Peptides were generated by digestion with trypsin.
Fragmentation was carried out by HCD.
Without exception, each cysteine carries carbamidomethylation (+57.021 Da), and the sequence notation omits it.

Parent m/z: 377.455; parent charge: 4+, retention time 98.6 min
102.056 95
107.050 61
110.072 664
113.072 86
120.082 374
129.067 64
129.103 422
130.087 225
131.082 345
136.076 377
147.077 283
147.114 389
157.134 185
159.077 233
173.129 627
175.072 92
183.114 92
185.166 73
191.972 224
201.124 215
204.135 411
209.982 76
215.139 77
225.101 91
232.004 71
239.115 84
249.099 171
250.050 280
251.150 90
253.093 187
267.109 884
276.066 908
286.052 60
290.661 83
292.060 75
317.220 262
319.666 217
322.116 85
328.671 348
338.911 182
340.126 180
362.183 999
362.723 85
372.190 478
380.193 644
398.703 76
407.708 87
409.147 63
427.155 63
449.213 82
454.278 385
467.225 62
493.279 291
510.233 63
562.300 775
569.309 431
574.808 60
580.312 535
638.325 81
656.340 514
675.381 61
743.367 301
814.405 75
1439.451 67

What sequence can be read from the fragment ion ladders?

Precursor m/z 377.455, charge 4+, neutral mass 1505.791 Da.

Starting from water plus a proton (19.018), the y series reads from the C-terminus:
y1 147.114: +128.096 = K
y2 204.135: +57.021 = G
y3 317.220: +113.085 = L/I
y4 454.278: +137.058 = H
y5 569.309: +115.031 = a gap consistent with D
y6 656.340: +87.031 = S
y7 743.367: +87.027 = S
y8 814.405: +71.038 = A
From the last y ion to the whole peptide (MH+): 692.39 = residues left unassigned

For the b series, read from the N-terminus and start from a proton (1.007):
b2 267.109: +266.102 = a gap (could be E + H, in either order)
b3 380.193: +113.084 = L/I
b4 493.279: +113.086 = L/I
b5 580.312: +87.033 = S

Joining the ladders at b 580.312 and y 814.405: 113.09 = L/I

Partial sequence: {266.102}LLSLASS{115.031}HLGK. Read L as L or I.

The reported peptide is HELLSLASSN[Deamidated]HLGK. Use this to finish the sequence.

Gap 266.102 -> HE (266.102)
Gap 115.031 -> N[Deamidated] (115.027)
Total: 1505.784 Da calculated, 1505.791 Da from the precursor.

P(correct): 0.99
Peak annotations:
ion	m/z
immonium E	102.056
immonium H	110.072
y1-H2O	129.103
y1-NH3	130.087
int AS-CO	131.082
int SS-CO	147.077
y1	147.114
int AS	159.077
int LS-CO	173.129
int SS	175.072
int LS-H2O	183.114
int LS	201.124
y2	204.135
int N[Deamidated]H-CO	225.101
a2	239.115
b2-H2O	249.099
int HL	251.150
int N[Deamidated]H	253.093
b2	267.109
b5++	290.661
y3	317.220
y6-H2O++	319.666
int SN[Deamidated]H-H2O	322.116
y6++	328.671
int SN[Deamidated]H	340.126
b3-H2O	362.183
y7++	372.190
b3	380.193
y8-H2O++	398.703
y8++	407.708
y4	454.278
b4	493.279
b5-H2O	562.300
y5	569.309
b5	580.312
y6-H2O	638.325
y6	656.340
b6-H2O	675.381
y7	743.367
y8	814.405